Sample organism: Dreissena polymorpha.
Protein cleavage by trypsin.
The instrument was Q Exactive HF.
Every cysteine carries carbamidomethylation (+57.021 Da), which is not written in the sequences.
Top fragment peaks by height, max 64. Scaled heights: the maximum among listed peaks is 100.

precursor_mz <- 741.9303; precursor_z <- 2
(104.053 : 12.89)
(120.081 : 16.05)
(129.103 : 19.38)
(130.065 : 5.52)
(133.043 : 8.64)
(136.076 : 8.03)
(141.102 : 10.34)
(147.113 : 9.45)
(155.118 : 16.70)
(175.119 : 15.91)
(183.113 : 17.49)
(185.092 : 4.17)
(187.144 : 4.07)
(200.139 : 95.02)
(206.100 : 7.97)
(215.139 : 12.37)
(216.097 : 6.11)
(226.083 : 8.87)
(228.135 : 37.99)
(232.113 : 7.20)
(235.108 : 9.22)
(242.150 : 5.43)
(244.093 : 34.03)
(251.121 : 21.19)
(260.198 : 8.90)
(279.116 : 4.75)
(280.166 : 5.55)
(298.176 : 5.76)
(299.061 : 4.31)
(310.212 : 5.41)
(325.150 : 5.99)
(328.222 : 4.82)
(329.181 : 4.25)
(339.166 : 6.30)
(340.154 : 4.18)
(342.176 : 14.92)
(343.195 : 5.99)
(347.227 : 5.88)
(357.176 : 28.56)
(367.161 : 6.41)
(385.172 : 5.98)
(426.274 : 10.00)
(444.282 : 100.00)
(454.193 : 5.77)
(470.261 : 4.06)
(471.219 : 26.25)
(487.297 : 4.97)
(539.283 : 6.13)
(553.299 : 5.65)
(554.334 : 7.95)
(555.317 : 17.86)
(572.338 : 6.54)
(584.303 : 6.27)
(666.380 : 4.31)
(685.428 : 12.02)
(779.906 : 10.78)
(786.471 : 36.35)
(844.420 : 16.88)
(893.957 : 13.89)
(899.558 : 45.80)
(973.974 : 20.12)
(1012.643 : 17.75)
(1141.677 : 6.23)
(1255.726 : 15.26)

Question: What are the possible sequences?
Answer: NINEIITLQPSLK (prob. 99%)

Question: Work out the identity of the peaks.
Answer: 129.103 -> y1-18 | 147.113 -> y1 | 185.092 -> int. PS | 187.144 -> int. IT-28 | 200.139 -> a2 | 215.139 -> int. IT | 216.097 -> int. NE-28 | 226.083 -> int. NE-18 | 228.135 -> b2 | 242.150 -> int. LQ | 244.093 -> int. NE | 260.198 -> y2 | 280.166 -> int. PSL-18 | 298.176 -> int. PSL | 310.212 -> int. IIT-18 | 325.150 -> b3-17 | 328.222 -> int. IIT | 339.166 -> int. INE-18 | 342.176 -> b3 | 343.195 -> int. TLQ | 347.227 -> y3 | 357.176 -> int. INE | 426.274 -> y4-18 | 444.282 -> y4 | 454.193 -> b4-17 | 470.261 -> int. INEI | 471.219 -> b4 | 554.334 -> y5-18 | 555.317 -> y5-17 | 572.338 -> y5 | 584.303 -> b5 | 685.428 -> y6 | 786.471 -> y7 | 899.558 -> y8 | 1012.643 -> y9 | 1141.677 -> y10 | 1255.726 -> y11

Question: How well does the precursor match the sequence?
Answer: Theoretical m/z 741.9299; mass error +0.5 ppm.

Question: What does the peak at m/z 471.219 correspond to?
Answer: The peak at m/z 471.219 is assigned to b4, which represents the first 4 residues (NINE), charge 1+.